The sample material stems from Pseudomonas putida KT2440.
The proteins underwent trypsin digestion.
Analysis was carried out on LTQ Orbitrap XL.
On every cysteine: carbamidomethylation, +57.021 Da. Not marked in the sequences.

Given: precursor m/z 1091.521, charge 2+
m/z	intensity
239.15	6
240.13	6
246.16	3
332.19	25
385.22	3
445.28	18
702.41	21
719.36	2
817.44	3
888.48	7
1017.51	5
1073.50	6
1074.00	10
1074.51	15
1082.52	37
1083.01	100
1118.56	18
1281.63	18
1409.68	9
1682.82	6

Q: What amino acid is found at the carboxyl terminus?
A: K (lysine).

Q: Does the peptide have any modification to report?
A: No, nothing to report.

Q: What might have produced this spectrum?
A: QKQDSWQYTEADGTVLGQK, probability 0.99

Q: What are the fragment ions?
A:
332.19 y_3
445.28 y_4
702.41 y_7
817.44 y_8
888.48 y_9
1017.51 y_10
1118.56 y_11
1281.63 y_12
1409.68 y_13
1682.82 y_15
385.22 b_3
239.15 b_2-H2O
240.13 b_2-NH3
1082.52 prec-H2O(2+)
1083.01 prec-NH3(2+)

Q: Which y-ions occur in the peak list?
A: y3, y4, y7, y8, y9, y10, y11, y12, y13 and y15.

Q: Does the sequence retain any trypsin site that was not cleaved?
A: Yes: after K2 (1 in all).

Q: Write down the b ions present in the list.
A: b3.